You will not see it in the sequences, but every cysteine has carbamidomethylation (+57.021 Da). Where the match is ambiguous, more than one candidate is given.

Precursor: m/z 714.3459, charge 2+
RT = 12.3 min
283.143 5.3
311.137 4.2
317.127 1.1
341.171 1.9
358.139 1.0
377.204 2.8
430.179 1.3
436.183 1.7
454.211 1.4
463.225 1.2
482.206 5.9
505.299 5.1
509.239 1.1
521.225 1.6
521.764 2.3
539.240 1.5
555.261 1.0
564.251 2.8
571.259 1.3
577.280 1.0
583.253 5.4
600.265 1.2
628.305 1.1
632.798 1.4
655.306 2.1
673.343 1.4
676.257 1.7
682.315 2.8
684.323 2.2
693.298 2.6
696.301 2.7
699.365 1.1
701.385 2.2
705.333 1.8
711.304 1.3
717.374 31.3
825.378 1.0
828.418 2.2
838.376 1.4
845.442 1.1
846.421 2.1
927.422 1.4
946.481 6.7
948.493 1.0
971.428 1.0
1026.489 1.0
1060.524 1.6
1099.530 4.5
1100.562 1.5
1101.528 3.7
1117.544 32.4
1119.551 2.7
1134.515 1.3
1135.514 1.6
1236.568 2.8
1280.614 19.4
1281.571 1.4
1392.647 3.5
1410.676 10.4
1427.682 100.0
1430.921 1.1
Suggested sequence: FYGNTQPDKTEK
Match confidence: very strong, 99%
Specificity: one end was not made by the enzyme | Order not fixed by the main ion series: P7-D8, T10-E11
Fragment matches:
  1427.682 prec
  1117.544 y10
  717.374 y6
  1280.614 y11
  946.481 y8
  482.206 b4
  583.253 b5
  283.143 a2
  505.299 y4
  1099.530 y10-H2O
  311.137 b2
  377.204 y3
  693.298 b6-H2O
  521.764 y9-H2O 2+
  828.418 y7-NH3
  705.333 prec-H2O 2+
  436.183 int. YGNT
  1135.514 b10-NH3
  1060.524 y9
  1281.571 b11
  1134.515 b10-H2O
  711.304 b6
  699.365 y6-H2O
  845.442 y7

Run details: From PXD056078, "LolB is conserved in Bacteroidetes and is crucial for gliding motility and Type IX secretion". Sample source (organism): Flavobacterium johnsoniae. The protein sample was treated with trypsin for digestion. Instrument for these spectra: timsTOF Pro.